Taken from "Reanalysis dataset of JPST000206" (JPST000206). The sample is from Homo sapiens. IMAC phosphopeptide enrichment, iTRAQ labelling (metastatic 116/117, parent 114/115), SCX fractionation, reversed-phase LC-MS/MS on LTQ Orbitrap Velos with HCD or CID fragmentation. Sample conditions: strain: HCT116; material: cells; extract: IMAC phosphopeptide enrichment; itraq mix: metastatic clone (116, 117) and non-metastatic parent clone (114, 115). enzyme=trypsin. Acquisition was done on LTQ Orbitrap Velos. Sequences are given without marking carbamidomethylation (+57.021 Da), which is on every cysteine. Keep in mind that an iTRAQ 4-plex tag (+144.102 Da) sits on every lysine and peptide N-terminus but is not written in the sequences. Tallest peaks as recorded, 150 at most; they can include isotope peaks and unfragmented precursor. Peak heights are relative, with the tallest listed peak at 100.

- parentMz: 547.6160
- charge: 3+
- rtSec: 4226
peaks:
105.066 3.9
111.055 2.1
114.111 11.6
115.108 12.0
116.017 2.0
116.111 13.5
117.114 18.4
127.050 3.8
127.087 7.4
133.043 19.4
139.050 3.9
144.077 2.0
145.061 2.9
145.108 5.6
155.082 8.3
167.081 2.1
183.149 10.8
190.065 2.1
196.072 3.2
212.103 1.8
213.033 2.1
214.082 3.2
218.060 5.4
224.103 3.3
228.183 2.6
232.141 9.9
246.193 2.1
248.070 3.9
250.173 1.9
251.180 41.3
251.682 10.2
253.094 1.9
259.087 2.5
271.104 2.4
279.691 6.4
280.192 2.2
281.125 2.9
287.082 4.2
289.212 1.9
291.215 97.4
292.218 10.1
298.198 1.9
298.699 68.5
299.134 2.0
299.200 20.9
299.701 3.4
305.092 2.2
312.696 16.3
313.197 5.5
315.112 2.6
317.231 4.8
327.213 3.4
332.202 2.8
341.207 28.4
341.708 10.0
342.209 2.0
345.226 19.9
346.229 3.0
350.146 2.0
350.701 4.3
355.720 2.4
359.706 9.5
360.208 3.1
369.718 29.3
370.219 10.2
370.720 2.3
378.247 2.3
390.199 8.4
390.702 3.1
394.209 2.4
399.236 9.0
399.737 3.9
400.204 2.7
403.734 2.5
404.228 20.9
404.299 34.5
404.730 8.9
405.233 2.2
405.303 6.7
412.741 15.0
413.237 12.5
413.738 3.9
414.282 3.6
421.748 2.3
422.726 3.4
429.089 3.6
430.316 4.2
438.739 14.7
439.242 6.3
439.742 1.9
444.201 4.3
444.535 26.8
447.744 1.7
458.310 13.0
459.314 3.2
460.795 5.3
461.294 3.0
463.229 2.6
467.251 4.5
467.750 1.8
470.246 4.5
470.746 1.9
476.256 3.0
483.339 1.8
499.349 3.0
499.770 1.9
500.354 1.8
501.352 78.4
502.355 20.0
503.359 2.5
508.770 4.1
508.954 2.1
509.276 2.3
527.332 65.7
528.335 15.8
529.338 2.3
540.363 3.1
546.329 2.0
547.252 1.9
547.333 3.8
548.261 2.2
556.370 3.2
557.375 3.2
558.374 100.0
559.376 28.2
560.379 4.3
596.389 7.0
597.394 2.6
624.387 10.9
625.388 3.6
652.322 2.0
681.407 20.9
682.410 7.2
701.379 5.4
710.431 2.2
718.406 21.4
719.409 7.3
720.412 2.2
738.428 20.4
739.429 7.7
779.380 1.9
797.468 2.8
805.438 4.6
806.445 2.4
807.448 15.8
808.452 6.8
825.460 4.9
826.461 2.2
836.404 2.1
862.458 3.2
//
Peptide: SILS(+79.97)PGGSCGPIK
Reliability: very high, 99%
Mods: phosphorylation on S4; Molecular formula: C62[13C]6H118N17[15N]2O23PS; Calculated mass: 1639.8248 Da; Mass error: +0.8 ppm; Explained intensity: 63%; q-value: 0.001; Protein match: General transcription factor II-I (GTF2I, P78347); Measured neutral mass: 1639.826 Da
Explained peaks: 114.111 [tag reporter]; 115.108 [tag reporter]; 116.111 [tag reporter]; 117.114 [tag reporter]; 127.050 [internal GS-18]; 127.087 [internal PG-28]; 133.043 [C(cam) immonium]; 145.061 [internal GS]; 145.108 [whole tag]; 155.082 [internal PG]; 190.065 [internal CG-28]; 212.103 [internal PGG]; 218.060 [internal CG]; 232.141 [b(1)]; 248.070 [internal SC]; 251.180 [y(3)^2]; 251.682 [y(3)^2 iso1]; 279.691 [y(4)^2]; 280.192 [y(4)^2 iso1]; 287.082 [internal GSC-18]; 291.215 [y(1)]; 292.218 [y(1) iso1]; 299.134 [internal PGGS]; 305.092 [internal GSC]; 315.112 [internal CGP]; 317.231 [a(2)]; 327.213 [b(2)-18]; 345.226 [b(2)]; 346.229 [b(2) iso1]; 359.706 [y(5)^2]; 360.208 [y(5)^2 iso1]; 404.299 [y(2)]; 405.303 [y(2) iso1]; 422.726 [y(7)-18^2]; 430.316 [a(3)]; 458.310 [b(3)]; 459.314 [b(3) iso1]; 483.339 [y(3)-18]; 499.770 [y(9)-18^2]; 501.352 [y(3)]; 502.355 [y(3) iso1]; 503.359 [y(3) iso2]; 508.770 [y(9)^2]; 509.276 [y(9)^2 iso1]; 527.332 [b(4)-98]; 528.335 [b(4)-98 iso1]; 529.338 [b(4)-98 iso2]; 540.363 [y(4)-18]; 558.374 [y(4)]; 559.376 [y(4) iso1]; 560.379 [y(4) iso2]; 624.387 [b(5)-98]; 625.388 [b(5)-98 iso1]; 681.407 [b(6)-98]; 682.410 [b(6)-98 iso1]; 701.379 [y(5)-17]; 718.406 [y(5)]; 719.409 [y(5) iso1]; 720.412 [y(5) iso2]; 738.428 [b(7)-98]; 739.429 [b(7)-98 iso1]; 779.380 [b(6)]; 805.438 [y(6)]; 806.445 [y(6) iso1]; 825.460 [b(8)-98]; 826.461 [b(8)-98 iso1]; 836.404 [b(7)]; 862.458 [y(7)]